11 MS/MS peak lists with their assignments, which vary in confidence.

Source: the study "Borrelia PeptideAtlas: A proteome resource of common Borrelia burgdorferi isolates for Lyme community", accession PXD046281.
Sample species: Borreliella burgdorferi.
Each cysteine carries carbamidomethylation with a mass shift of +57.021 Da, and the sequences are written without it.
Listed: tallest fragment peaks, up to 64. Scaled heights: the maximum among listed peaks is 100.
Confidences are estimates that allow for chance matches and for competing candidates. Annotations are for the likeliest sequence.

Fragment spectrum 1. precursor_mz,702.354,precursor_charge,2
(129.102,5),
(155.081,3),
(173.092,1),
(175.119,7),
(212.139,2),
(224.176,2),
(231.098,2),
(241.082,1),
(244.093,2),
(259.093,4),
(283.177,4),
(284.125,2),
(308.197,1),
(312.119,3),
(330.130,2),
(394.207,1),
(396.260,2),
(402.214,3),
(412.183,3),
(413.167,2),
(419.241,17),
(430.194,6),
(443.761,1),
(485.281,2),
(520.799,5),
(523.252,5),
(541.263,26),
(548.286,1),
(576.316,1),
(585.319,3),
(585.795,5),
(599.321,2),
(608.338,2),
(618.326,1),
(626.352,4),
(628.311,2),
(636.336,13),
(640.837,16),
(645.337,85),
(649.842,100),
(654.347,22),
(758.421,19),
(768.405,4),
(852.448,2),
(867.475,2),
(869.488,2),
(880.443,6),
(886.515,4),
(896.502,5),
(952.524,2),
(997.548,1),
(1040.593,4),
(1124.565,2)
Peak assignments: no assignments
Candidate: unassigned

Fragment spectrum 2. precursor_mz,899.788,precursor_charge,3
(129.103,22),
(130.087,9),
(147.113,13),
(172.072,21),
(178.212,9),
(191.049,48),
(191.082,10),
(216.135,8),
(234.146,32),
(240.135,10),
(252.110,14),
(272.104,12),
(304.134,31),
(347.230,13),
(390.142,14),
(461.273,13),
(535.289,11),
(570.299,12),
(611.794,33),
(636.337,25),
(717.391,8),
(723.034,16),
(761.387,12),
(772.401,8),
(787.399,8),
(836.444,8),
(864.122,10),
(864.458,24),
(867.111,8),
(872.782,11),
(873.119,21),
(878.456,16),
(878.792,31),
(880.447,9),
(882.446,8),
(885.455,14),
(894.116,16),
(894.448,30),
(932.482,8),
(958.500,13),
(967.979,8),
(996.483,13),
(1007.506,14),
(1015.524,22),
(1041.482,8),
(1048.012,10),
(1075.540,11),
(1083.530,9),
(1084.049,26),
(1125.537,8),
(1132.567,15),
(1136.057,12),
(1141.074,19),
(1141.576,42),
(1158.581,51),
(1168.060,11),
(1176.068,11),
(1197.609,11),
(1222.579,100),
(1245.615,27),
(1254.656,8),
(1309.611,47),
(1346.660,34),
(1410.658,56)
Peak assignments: y22++ = 1141.576; y2 = 234.146; precursor-CH4SO+++ isotope = 878.792; precursor-NH3+++ isotope = 894.448; y21++ = 1084.049; y12++ = 636.337; y17++ = 864.458; y1-H2O = 129.103; y20++ = 1015.524; precursor-CH4SO+++ = 878.456; precursor-NH3+++ = 894.116; y22-H2O++ = 1132.567; y19++ = 958.500; y4 = 461.273; y1 = 147.113; y3 = 347.230; y22+++ = 761.387; y21-NH3++ = 1075.540; b22++ = 1176.068; b19++ = 1048.012; b20++ = 1083.530; y1-NH3 = 130.087; y24++ = 1254.656; y2-H2O = 216.135; y7 = 717.391; b9 = 1041.482; y15++ = 772.401
Candidate: [Acetyl]-M[Oxidation]IIN[Deamidated]HNTSAINASRNNGINAANLSK
Reliability: 95%
Modifications: acetylation on the N-terminus, oxidation on M1 and deamidation on N4

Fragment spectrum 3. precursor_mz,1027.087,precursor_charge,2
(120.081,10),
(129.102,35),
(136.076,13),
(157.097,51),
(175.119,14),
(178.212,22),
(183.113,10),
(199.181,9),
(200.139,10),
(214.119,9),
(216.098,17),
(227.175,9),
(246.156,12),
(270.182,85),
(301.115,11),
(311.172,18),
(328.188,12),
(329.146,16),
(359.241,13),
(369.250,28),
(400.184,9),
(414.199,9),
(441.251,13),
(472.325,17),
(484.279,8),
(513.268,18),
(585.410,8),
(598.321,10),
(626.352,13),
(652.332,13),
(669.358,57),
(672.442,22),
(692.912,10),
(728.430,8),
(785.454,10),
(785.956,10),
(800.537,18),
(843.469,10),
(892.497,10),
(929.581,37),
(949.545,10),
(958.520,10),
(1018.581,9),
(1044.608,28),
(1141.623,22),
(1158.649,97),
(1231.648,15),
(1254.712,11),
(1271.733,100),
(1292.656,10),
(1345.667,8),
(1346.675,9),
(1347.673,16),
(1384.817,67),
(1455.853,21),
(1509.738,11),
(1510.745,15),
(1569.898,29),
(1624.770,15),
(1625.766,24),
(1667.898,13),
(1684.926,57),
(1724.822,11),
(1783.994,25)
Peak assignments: y11 = 1271.733; y10 = 1158.649; y12 = 1384.817; y15 = 1684.926; y8 = 929.581; y14 = 1569.898; y9 = 1044.608; y16 = 1783.994; y6 = 672.442; y10-NH3 = 1141.623; y13 = 1455.853; y7 = 800.537; y4 = 472.325; int(VDN) = 329.146; y1 = 175.119; y15-NH3 = 1667.898; y3 = 359.241; y2 = 246.156; int(IVD) = 328.188; int(DNA) = 301.115; y11-NH3 = 1254.712; y14++ isotope = 785.956; y16++ = 892.497; y14++ = 785.454; y12++ = 692.912; int(VDNA) = 400.184; int(LI) = 227.175; int(LI-CO) = 199.181; int(DNAL) = 414.199; y13++ = 728.430; y5 = 585.410
Candidate: [Acetyl]-IIVDNALINDEKSILLAR with an M+1 precursor
Reliability: 90%
Other candidates: [Acetyl]-IIVDN[Deamidated]ALINDEKSILLAR [10%]
Deamidation and a 13C precursor both add about 1 Da.
Modifications: acetylation on the N-terminus

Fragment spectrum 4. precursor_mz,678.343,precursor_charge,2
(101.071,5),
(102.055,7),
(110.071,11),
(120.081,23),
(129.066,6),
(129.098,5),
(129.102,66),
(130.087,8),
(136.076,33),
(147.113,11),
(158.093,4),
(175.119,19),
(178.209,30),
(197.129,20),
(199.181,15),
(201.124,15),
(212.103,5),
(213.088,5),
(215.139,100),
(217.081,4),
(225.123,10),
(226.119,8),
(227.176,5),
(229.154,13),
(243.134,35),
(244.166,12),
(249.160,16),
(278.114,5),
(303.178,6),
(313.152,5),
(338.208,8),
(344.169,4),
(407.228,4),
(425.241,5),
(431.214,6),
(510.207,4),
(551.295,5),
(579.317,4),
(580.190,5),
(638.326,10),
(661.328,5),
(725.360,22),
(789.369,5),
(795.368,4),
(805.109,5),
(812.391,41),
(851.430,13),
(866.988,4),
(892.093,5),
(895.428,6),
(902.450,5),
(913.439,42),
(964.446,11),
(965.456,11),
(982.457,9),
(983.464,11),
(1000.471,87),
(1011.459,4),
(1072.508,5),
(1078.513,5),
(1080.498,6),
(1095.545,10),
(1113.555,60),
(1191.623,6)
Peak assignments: a2 = 215.139; y1-H2O = 129.102; y10 = 1113.555; y7 = 812.391; b2 = 243.134; y6 = 725.360; y1 = 147.113; b2-H2O = 225.123; y1-NH3 = 130.087; b4 = 431.214; y7-NH3 = 795.368
Candidate: [Acetyl]-LSSTISLVT[Phospho]ANK
Reliability: 95%
Modifications: acetylation on the N-terminus and phosphorylation on T9

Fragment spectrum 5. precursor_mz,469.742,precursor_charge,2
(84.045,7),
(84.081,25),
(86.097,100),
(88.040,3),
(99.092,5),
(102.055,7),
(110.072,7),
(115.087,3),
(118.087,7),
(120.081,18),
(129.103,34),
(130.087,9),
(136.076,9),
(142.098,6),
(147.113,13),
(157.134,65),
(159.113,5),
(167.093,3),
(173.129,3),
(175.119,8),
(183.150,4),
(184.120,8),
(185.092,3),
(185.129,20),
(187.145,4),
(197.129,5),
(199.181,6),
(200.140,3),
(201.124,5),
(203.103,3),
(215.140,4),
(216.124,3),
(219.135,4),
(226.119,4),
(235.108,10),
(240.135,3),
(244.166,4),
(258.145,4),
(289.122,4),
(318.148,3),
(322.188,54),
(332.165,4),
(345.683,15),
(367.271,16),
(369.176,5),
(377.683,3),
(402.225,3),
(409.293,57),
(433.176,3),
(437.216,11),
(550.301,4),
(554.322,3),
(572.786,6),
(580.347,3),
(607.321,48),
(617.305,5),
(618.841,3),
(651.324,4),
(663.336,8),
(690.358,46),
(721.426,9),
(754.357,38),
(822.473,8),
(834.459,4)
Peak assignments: immonium L/I = 86.097; a2 = 157.134; y2 = 322.188; y5 = 607.321; y6-CH4SO = 690.358; y6 = 754.357; b2 = 185.129; immonium F = 120.081; y6-CH4SO++ = 345.683; y3 = 437.216; y1 = 175.119; y4 = 550.301; b3 = 332.165; y6++ = 377.683; int(M[Oxidation]GLD) = 433.176; immonium D = 88.040; int(IM[Oxidation]G) = 318.148
Candidate: AIM[Oxidation]GLDFR
Reliability: 99%
Modifications: oxidation on M3

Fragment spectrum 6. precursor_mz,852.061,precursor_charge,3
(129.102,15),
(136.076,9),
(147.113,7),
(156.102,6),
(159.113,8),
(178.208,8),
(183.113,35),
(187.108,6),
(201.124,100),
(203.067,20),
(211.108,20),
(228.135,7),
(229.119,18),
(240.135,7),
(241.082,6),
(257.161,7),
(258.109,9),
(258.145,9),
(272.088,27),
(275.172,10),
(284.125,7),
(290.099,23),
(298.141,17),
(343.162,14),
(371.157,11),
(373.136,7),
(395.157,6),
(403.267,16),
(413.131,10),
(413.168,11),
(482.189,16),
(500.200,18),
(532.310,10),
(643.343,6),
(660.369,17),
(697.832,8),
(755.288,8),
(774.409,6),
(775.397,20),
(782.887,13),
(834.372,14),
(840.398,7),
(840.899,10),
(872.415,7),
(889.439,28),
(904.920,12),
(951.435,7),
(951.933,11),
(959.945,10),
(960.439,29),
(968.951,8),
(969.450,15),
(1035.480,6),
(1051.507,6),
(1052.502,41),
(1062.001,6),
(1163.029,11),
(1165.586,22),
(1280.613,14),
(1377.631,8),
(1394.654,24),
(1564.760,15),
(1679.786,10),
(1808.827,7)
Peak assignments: no assignments
Candidate: no confident match

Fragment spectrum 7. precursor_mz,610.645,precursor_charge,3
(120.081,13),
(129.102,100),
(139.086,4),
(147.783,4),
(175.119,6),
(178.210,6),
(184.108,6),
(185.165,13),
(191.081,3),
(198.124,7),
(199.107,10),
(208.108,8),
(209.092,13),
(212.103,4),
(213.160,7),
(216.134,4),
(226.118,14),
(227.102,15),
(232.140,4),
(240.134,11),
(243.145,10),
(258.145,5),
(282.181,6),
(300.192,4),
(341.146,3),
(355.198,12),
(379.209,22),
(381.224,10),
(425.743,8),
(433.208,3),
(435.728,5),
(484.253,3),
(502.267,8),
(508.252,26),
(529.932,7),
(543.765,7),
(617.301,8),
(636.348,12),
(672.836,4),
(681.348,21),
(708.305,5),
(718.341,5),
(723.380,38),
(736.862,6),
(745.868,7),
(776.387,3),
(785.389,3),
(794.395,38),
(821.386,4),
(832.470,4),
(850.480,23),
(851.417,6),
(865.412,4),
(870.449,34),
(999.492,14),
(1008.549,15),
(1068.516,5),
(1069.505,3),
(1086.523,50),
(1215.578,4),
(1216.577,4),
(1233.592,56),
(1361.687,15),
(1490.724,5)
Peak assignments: no assignments
Candidate: unassigned

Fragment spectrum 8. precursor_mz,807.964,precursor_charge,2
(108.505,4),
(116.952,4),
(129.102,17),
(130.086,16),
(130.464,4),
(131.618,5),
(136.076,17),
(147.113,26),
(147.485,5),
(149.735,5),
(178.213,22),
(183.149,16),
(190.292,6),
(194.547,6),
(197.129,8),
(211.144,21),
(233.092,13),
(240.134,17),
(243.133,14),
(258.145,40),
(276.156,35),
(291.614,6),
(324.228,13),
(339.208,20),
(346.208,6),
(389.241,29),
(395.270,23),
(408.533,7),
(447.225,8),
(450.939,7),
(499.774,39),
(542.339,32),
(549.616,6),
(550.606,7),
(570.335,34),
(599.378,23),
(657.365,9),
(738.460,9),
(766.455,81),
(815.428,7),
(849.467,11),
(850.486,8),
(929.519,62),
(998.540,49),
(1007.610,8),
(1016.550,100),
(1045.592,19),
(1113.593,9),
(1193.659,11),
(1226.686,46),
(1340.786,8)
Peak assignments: no assignments
Candidate: unidentified

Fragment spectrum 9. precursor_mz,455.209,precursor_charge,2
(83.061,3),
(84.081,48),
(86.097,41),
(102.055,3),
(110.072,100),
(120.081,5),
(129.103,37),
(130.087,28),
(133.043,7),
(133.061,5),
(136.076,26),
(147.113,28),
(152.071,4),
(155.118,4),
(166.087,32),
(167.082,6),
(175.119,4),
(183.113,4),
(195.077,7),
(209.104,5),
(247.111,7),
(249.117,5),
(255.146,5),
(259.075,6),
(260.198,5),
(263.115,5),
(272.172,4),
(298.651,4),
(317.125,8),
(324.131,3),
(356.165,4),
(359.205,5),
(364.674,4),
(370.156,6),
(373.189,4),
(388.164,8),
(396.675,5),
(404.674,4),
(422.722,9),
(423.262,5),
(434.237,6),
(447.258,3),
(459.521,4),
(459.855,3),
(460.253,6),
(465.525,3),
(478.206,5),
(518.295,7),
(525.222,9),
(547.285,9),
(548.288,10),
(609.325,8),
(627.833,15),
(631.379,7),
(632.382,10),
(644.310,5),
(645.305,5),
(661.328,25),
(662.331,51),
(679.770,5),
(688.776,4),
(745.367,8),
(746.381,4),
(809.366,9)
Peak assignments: no assignments
Candidate: unidentified

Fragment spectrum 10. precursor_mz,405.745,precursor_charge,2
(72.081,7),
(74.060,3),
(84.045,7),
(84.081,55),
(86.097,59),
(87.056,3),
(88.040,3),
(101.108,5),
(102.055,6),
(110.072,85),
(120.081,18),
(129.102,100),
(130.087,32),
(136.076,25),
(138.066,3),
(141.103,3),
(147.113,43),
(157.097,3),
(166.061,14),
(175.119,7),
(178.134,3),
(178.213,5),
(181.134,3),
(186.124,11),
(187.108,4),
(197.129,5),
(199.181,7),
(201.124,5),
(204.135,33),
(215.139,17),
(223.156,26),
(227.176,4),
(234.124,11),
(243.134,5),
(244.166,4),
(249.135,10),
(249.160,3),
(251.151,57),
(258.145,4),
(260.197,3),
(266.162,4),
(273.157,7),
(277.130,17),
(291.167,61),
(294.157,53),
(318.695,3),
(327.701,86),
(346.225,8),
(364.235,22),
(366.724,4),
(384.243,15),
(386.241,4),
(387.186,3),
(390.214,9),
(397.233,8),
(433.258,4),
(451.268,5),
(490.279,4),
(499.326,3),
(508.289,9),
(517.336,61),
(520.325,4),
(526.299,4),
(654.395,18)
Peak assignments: y1-H2O = 129.102; y6++ = 327.701; immonium H = 110.072; y3 = 291.167; y5 = 517.336; immonium L/I = 86.097; int(HL) = 251.151; immonium K-NH3 = 84.081; y1 = 147.113; y2 = 204.135; y1-NH3 = 130.087; int(HL-CO) = 223.156; int(HLI) = 364.235; y6 = 654.395; y2-H2O = 186.124; int(LI-CO) = 199.181; y3-H2O = 273.157; int(HLIS) = 451.268; immonium K = 101.108; int(IS) = 201.124; int(LI) = 227.176; y4-H2O = 386.241; y2-NH3 = 187.108; int(ISG) = 258.145; y5-H2O = 499.326; y6-H2O++ = 318.695
Candidate: [Acetyl]-LHLISGK with an M+1 precursor
Reliability: 90%
Modifications: acetylation on the N-terminus

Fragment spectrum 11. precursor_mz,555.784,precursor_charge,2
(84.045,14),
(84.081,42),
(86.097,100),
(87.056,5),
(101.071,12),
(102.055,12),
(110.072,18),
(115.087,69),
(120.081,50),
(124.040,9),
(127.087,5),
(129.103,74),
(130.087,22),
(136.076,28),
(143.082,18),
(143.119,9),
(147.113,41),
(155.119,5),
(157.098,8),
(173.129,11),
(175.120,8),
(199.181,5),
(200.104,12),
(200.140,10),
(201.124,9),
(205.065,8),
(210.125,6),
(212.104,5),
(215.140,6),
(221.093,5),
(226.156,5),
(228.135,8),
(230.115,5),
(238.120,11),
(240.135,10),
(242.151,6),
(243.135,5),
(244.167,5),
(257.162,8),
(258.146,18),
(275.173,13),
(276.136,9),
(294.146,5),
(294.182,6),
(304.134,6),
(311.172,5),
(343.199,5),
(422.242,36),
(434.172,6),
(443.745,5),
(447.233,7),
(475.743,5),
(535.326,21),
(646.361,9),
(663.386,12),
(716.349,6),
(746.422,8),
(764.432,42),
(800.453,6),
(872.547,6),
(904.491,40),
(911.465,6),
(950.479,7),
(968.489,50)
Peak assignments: immonium L/I = 86.097; y1-H2O = 129.103; y8 = 968.489; immonium F = 120.081; y6 = 764.432; immonium K-NH3 = 84.081; y1 = 147.113; y8-CH4SO = 904.491; y3 = 422.242; y1-NH3 = 130.087; y4 = 535.326; y2-NH3 = 258.146; immonium Q-NH3 = 84.045; y2 = 275.173; y5 = 663.386; immonium Q = 101.071; y5-NH3 = 646.361; int(FQ) = 276.136; int(GM[Oxidation]) = 205.065; y2-H2O = 257.162; y6-H2O = 746.422; y7-H2O++ = 447.233; y8-H2O = 950.479; y7 = 911.465; int(GM[Oxidation]TQ) = 434.172; int(QI) = 242.151; int(TQI) = 343.199; int(TQ-H2O) = 212.104; int(TQ) = 230.115; y8-H2O++ = 475.743
Candidate: [Acetyl]-VGM[Oxidation]TQIFQK with an M+1 precursor
Reliability: 90%
Modifications: acetylation on the N-terminus and oxidation on M3